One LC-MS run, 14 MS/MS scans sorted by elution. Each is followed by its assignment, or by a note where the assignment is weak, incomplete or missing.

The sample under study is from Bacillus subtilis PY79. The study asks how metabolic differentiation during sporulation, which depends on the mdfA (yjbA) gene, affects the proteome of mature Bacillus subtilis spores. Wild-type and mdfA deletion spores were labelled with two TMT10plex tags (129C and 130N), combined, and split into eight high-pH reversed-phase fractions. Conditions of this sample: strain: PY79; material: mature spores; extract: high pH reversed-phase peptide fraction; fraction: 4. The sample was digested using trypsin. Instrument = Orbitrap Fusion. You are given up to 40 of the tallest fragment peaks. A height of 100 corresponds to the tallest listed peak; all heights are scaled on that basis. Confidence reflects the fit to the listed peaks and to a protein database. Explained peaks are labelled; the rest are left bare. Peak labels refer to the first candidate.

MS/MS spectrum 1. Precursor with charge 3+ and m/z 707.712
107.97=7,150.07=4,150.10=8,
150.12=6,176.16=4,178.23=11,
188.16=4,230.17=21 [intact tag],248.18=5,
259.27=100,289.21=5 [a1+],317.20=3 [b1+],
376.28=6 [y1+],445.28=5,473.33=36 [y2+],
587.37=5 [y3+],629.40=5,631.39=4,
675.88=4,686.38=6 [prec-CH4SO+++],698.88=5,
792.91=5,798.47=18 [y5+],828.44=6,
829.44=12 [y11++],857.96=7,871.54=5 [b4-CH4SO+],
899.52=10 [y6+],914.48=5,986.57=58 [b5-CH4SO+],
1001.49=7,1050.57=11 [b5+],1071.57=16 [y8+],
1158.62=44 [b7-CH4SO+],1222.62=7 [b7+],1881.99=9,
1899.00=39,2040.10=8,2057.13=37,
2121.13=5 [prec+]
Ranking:
#1 (tmt)-SM(ox)K(tmt)NN(deam)GDTPNNPK(tmt) | 95%
#2 (tmt)-SM(ox)K(tmt)N(deam)NGDTPNNPK(tmt) | 5%
Localization is not certain.
Modified residues: a TMT 6/10/11-plex tag on the N-terminus, oxidation on M2, a TMT 6/10/11-plex tag on K3, deamidation on N5 and a TMT 6/10/11-plex tag on K13
Elemental formula: C80[13C]12H152N21[15N]3O30S
Protein match: Alkaline phosphatase 4 (phoA, P19406)
Residues: 70-82
Order not shown by the fragments: K3-N5, G6-D7, P9-N10

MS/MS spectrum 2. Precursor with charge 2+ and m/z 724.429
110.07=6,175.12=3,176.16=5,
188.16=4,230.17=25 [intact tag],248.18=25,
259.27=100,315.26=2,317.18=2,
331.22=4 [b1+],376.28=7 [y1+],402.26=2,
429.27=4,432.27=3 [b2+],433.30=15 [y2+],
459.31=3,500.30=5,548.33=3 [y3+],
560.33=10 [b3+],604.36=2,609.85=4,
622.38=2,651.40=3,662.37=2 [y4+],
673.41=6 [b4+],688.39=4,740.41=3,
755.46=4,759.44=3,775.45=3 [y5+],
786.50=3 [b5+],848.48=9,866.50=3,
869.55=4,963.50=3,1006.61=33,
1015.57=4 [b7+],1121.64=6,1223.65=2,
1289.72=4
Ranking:
#1 (tmt)-TTQILNN(deam)GK(tmt) | 99%
Modified residues: a TMT 6/10/11-plex tag on the N-terminus, deamidation on N7 and a TMT 6/10/11-plex tag on K9
Elemental formula: C57[13C]8H112N14[15N]2O20
Protein match: Biofilm-surface layer protein A (bslA, P71014)
Residues: 105-113
Order not shown by the fragments: none

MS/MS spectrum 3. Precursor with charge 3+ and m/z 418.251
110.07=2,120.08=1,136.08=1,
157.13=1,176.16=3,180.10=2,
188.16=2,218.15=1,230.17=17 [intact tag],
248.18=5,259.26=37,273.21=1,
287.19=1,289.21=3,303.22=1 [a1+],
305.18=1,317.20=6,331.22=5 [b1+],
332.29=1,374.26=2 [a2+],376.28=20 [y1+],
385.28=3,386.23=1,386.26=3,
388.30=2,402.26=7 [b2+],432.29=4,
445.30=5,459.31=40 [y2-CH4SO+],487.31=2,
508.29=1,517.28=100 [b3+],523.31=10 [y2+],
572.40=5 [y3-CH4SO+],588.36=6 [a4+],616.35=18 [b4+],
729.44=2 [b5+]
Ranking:
#1 (tmt)-TADVLM(ox)K(tmt) via the M+1 peak | 99%
Modified residues: a TMT 6/10/11-plex tag on the N-terminus, oxidation on M6 and a TMT 6/10/11-plex tag on K7
Elemental formula: C49[13C]8H100N10[15N]2O16S
Protein match: Probable phosphate butyryltransferase (yqiS, P54530)
Residues: 87-93
Order not shown by the fragments: none

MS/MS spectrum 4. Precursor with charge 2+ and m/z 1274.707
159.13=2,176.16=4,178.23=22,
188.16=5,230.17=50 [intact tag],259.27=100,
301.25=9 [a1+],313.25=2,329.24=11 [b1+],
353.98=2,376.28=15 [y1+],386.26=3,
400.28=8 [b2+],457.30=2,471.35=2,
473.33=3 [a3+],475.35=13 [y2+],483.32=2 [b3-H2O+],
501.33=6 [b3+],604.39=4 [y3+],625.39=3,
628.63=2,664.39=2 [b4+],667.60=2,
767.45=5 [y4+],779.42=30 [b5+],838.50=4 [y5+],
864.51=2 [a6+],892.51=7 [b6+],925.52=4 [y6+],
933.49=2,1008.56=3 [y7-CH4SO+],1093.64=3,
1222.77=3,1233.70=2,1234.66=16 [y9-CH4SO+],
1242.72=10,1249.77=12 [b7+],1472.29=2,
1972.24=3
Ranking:
#1 (tmt)-VATYDLK(tmt)PEM(ox)SAYEVK(tmt) via the M+1 peak | 99%
Modified residues: a TMT 6/10/11-plex tag on the N-terminus, a TMT 6/10/11-plex tag on K7, oxidation on M10 and a TMT 6/10/11-plex tag on K16
Elemental formula: C107[13C]12H190N21[15N]3O34S
Protein match: 2,3-bisphosphoglycerate-independent phosphoglycerate mutase (gpmI, P39773)
Residues: 365-380
Order not shown by the fragments: P8-M10

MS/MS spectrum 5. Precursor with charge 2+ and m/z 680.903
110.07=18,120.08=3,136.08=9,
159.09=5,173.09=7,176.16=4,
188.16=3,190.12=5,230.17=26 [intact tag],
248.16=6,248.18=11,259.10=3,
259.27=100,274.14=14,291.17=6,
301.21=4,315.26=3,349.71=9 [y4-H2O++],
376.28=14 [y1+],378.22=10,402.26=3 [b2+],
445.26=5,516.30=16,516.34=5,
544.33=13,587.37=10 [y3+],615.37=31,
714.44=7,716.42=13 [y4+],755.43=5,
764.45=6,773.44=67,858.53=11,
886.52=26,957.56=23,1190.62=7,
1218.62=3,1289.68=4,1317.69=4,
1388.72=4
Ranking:
#1 (tmt)-TAELENPK(tmt) via the M+1 peak | 60%

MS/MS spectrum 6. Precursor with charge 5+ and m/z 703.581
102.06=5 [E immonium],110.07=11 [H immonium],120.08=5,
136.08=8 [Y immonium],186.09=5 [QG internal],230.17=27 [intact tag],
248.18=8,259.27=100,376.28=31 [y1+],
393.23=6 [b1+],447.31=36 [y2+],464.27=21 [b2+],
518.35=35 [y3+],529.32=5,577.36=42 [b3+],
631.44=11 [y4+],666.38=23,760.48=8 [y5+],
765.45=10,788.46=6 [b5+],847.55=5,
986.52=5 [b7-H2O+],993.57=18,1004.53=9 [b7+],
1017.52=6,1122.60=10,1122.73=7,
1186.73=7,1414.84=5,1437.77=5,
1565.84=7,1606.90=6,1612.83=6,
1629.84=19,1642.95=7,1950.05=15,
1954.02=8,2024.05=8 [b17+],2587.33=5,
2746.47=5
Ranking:
#1 (tmt)-YALPNSEVM(ox)IHQPLGGAQGQATEIEIAAK(tmt) via the M+3 peak | 80%
#2 (tmt)-YALPNSEVM(ox)IHQ(deam)PLGGAQGQATEIEIAAK(tmt) via the M+2 peak | 5%
Either deamidation, or the instrument picked a heavier isotope.
Protein match: ATP-dependent Clp protease proteolytic subunit (clpP, P80244)
Residues: 113-141

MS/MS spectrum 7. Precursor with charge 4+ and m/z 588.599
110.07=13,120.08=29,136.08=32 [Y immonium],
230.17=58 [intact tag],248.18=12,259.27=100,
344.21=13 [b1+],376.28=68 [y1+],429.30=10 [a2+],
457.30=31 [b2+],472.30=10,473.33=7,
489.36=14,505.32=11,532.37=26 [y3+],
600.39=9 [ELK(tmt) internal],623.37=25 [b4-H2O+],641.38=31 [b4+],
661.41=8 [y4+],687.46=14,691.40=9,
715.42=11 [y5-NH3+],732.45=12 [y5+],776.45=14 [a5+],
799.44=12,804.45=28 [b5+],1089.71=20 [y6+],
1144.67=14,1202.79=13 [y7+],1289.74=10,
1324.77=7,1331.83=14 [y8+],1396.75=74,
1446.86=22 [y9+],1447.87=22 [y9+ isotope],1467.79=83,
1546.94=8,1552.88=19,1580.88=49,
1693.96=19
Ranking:
#1 (tmt)-NLPSYVDELK(tmt)AEGVK(tmt) via the M+2 peak | 99%
Modified residues: a TMT 6/10/11-plex tag on the N-terminus, a TMT 6/10/11-plex tag on K10 and a TMT 6/10/11-plex tag on K15
Elemental formula: C98[13C]12H180N21[15N]3O31
Protein match: 23S rRNA (guanosine(2553)-2'-O)-methyltransferase RlmP (rlmP, P94538)
Residues: 164-178
Order not shown by the fragments: P3-S4, G13-V14

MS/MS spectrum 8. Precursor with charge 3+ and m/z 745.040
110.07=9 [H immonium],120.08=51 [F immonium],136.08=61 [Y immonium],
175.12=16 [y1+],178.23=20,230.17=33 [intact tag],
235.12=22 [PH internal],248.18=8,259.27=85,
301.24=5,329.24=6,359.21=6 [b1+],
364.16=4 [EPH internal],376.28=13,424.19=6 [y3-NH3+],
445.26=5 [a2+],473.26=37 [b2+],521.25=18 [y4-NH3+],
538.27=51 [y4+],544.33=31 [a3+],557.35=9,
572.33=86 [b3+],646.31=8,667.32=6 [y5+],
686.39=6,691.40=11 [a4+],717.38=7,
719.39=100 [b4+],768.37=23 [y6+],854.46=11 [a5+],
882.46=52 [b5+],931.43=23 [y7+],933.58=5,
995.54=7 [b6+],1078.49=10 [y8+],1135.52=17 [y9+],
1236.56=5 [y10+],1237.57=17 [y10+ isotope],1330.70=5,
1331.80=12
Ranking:
#1 (tmt)-ENVFYLTGFYTEPHER via the M+2 peak | 99%
Modified residues: a TMT 6/10/11-plex tag on the N-terminus
Elemental formula: C101[13C]4H148N23[15N]O30
Protein match: Putative dipeptidase YkvY (ykvY, O31689)
Residues: 25-40
Order not shown by the fragments: P13-E15

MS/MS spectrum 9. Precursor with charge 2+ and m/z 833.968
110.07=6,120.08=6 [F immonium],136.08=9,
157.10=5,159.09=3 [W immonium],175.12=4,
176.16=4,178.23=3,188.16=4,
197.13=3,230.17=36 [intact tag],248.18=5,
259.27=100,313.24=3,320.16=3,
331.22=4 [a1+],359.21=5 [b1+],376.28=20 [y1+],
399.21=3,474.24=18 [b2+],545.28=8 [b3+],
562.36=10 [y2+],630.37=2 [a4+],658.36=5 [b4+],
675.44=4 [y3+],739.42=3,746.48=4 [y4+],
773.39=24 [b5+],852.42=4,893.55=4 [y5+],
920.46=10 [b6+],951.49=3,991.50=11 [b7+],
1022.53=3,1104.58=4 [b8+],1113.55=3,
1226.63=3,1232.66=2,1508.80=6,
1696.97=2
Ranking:
#1 (tmt)-EDALDFALWK(tmt) via the M+1 peak | 99%
Modified residues: a TMT 6/10/11-plex tag on the N-terminus and a TMT 6/10/11-plex tag on K10
Elemental formula: C73[13C]8H122N14[15N]2O21
Protein match: Cysteine--tRNA ligase (cysS, Q06752)
Residues: 176-185
Order not shown by the fragments: none

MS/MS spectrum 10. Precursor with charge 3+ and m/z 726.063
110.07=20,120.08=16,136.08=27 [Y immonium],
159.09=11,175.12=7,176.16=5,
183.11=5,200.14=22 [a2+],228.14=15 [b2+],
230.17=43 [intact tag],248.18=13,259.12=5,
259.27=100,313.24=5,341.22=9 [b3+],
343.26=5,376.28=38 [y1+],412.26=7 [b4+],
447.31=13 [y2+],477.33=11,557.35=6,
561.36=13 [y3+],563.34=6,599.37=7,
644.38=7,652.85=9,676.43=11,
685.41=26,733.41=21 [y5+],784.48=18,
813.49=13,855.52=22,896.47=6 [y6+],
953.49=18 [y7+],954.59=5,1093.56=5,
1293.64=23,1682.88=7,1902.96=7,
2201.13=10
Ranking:
#1 NIIALAAGITDGLGYGDNAK(tmt) | 90%
Modified residues: a TMT 6/10/11-plex tag on K20
Elemental formula: C93[13C]4H159N24[15N]O31
Protein match: Glycerol-3-phosphate dehydrogenase [NAD(P)+] (gpsA, P46919)
Residues: 193-212
Order not shown by the fragments: N1-I2, L5-L13, G16-D17

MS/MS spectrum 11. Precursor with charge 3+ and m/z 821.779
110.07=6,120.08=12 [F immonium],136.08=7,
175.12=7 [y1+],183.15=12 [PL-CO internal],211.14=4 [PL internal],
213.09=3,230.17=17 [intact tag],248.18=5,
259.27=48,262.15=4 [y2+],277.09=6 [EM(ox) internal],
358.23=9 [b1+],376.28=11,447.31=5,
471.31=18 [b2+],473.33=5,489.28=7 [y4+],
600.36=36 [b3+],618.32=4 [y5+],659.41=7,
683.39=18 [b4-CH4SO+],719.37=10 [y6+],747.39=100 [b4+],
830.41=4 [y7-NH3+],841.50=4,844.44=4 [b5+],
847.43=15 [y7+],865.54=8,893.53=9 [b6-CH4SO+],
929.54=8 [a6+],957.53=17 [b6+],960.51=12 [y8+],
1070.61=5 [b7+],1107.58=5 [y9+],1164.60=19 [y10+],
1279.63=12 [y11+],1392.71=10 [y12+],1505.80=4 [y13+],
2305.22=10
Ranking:
#1 (tmt)-QLEM(ox)PLIIDGFIQTENLSR via the M+1 peak | 99%
Modified residues: a TMT 6/10/11-plex tag on the N-terminus and oxidation on M4
Elemental formula: C106[13C]4H181N26[15N]O34S
Protein match: UPF0702 transmembrane protein YrbG (yrbG, O32050)
Residues: 157-175
Order not shown by the fragments: N16-L17

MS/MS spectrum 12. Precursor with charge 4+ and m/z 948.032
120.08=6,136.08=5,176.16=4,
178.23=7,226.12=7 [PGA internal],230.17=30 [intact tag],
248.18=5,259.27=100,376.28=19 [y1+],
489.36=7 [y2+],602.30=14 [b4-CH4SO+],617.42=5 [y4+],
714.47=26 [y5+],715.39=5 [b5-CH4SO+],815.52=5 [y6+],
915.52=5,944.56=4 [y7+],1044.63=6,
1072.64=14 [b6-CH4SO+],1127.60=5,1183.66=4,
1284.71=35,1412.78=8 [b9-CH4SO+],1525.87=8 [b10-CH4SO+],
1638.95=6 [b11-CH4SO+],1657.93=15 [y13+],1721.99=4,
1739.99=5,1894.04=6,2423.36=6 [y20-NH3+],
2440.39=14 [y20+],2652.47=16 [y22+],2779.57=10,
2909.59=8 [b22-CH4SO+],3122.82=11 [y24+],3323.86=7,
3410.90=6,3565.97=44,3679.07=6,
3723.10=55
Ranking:
#1 (tmt)-M(ox)SSDLK(tmt)PDQLLTIVDREVSLEETPGALK(tmt) via the M+1 peak | 90%
Modified residues: a TMT 6/10/11-plex tag on the N-terminus, oxidation on M1, a TMT 6/10/11-plex tag on K6 and a TMT 6/10/11-plex tag on K28
Elemental formula: C157[13C]12H286N37[15N]3O54S
Protein match: Putative quinone oxidoreductase YhfP (yhfP, O07615)
Residues: 288-315
Order not shown by the fragments: M1-D4, L5-K6, P7-D8, Q9-D15, R16-E21, G25-A26

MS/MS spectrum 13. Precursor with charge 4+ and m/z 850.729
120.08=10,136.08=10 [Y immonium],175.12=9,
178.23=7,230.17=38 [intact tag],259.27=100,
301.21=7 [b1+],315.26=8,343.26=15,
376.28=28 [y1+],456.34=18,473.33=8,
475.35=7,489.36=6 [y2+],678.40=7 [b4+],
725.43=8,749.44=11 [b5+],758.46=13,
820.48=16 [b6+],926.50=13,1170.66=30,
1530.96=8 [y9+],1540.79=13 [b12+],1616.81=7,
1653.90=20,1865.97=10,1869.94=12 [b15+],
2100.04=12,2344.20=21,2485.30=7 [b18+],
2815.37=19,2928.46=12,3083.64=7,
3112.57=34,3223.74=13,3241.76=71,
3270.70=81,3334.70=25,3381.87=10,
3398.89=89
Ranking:
#1 (tmt)-AITYAALQENVDLTDEEK(tmt)LAELLK(tmt) and a sodium ion in place of a proton (+21.982 Da), position not fixed by the fragments | 40%

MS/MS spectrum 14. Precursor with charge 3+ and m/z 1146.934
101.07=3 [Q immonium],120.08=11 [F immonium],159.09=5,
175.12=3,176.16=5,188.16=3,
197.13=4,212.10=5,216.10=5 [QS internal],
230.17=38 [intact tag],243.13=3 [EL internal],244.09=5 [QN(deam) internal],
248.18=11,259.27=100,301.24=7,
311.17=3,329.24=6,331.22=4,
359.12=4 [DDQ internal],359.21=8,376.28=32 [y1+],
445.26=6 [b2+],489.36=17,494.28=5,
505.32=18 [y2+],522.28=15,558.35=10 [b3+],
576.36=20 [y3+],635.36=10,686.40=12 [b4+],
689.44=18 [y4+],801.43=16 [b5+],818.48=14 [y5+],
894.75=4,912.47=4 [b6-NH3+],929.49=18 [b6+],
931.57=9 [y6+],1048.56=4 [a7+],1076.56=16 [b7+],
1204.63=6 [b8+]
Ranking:
#1 (tmt)-NTLQN(deam)QFQSQIDDQIFDELLELAEK(tmt) | 98%
Modified residues: a TMT 6/10/11-plex tag on the N-terminus, deamidation on N5 and a TMT 6/10/11-plex tag on K25
Elemental formula: C146[13C]8H242N34[15N]2O52
Protein match: Uncharacterized protein YlxR (ylxR, P32728)
Residues: 64-88
Order not shown by the fragments: N1-T2, S9-L19